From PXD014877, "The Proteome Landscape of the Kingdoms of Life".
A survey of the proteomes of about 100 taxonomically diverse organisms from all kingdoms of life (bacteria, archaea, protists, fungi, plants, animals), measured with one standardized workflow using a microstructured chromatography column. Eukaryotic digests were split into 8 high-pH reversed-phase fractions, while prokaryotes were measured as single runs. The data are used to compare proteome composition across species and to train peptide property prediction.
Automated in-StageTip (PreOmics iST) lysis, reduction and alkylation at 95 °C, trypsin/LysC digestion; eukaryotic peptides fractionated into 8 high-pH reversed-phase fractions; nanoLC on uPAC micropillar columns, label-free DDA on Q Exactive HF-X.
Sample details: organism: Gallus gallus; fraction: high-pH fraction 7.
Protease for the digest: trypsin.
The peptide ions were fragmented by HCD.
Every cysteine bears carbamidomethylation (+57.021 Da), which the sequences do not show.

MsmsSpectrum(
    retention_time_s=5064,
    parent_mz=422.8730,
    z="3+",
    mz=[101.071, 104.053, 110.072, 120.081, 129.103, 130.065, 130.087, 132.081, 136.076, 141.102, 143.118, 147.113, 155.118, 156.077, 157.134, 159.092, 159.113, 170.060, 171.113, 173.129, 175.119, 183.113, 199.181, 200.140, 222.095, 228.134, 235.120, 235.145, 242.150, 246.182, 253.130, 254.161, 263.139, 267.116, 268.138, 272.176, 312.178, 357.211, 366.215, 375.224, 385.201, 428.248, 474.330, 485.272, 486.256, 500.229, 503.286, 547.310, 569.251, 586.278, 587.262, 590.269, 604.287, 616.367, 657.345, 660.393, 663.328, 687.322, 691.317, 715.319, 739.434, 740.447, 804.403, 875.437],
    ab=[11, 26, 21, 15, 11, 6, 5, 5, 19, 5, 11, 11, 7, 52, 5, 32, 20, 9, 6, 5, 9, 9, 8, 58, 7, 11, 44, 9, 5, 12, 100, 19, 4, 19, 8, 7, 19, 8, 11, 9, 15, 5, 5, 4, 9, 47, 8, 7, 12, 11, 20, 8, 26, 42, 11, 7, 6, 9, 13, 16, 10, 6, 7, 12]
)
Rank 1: RPMDSQWIPH
Posterior probability: 0.99
Other contenders: -
Mods: none
Chemical formula: C56H83N17O15S
Calculated mass: 1265.5975 Da
Precursor mass error: -0.3 ppm
Backbone bonds with an ion: 8 of 9
Observed mass: 1265.597 Da
Cleavage: one end was not made by the enzyme
Residues the ladder does not order: R1-P2
Interpreted peaks:
101.071 → imm Q
104.053 → imm M
110.072 → imm H
156.077 → y1
159.092 → imm W
235.120 → y2-H2O
253.130 → y2
254.161 → b2
357.211 → a3
366.215 → y3
385.201 → b3
500.229 → b4
569.251 → b5-H2O
587.262 → b5
663.328 → y5-NH3
687.322 → a6
715.319 → b6